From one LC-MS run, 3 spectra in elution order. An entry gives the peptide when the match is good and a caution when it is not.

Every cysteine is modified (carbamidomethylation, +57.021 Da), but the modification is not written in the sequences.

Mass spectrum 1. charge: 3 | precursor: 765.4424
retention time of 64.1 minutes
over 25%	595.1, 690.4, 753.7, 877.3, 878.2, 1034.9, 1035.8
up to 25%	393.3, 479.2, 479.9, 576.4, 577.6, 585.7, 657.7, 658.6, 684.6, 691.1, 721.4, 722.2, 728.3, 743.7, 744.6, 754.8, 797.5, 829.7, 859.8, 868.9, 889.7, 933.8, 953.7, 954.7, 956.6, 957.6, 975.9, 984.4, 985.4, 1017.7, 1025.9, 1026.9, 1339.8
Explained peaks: 393.3 y8²⁺, 479.2 y10²⁺, 657.7 y13²⁺ or y6, 690.4 y20³⁺, 721.4 y14²⁺, 728.3 y7, 877.3 y17²⁺, 933.8 y18²⁺, 984.4 y19²⁺, 1034.9 y20²⁺
Top hit: ILTTLPVDKEINGN(deam)GAGIAIRK - 0.55; or ILTTLPVDKEIN(deam)GNGAGIAIRK - 0.25
The site of the modification is ambiguous.

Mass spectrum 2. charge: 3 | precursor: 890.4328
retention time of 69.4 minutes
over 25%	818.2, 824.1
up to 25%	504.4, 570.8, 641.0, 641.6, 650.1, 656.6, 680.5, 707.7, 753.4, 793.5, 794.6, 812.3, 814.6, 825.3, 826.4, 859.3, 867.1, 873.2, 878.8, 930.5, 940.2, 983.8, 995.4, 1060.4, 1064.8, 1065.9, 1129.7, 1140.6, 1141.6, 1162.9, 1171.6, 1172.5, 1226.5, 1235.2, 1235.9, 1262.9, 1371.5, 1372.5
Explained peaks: 570.8 y10²⁺, 641.0 y12-H2O²⁺, 650.1 y12²⁺, 680.5 y6, 707.7 y13²⁺, 793.5 y7, 794.6 y7 13C, 818.2 y23-NH3³⁺ or y23-H2O³⁺, 824.1 y23³⁺, 930.5 y8, 940.2 y18²⁺, 983.8 y19²⁺, 995.4 b19²⁺, 1064.8 y20²⁺, 1140.6 y10, 1141.6 y10 13C, 1235.2 y23²⁺, 1371.5 b13, 1372.5 b13 13C
Top hit: AEPDKYSYASSGN(deam)GTPLHLSGELFK - 0.85

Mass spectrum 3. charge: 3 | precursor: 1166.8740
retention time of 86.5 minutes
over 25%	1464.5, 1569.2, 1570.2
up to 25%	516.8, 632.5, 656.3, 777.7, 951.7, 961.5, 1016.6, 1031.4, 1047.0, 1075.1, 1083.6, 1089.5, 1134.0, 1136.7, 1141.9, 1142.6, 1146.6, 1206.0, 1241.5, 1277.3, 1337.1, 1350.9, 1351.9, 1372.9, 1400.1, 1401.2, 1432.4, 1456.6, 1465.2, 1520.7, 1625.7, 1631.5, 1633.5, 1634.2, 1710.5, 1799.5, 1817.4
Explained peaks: 1016.6 y8, 1083.6 y30-H2O³⁺ or y30-NH3³⁺, 1089.5 y30³⁺, 1136.7 y31-H2O³⁺, 1141.9 y19²⁺, 1206.0 y21²⁺, 1241.5 y22²⁺ or b24²⁺, 1277.3 y23²⁺, 1350.9 y24²⁺, 1400.1 y25²⁺, 1464.5 y27²⁺, 1520.7 y28²⁺, 1569.2 y29²⁺, 1633.5 y30²⁺
Top hit: ACQPLGAVFAAAGFEQTM(ox)SFVHGSQGCVAYYR as its M+2 isotope - 0.85; or ACQPLGAVFAAAGFEQTMSFVH(ox)GSQGCVAYYR as its M+2 isotope - 0.05
The site of the modification is ambiguous.
Organism: Rhizobium leguminosarum

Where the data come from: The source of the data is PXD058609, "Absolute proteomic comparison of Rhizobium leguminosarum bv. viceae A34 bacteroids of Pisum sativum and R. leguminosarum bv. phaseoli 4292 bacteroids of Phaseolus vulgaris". Experimental condition: material: root nodule bacteroids. Digestion enzyme: trypsin. Fragmentation by CID; spectra measured on LTQ Orbitrap. Fragment tolerance: 0.5 m/z.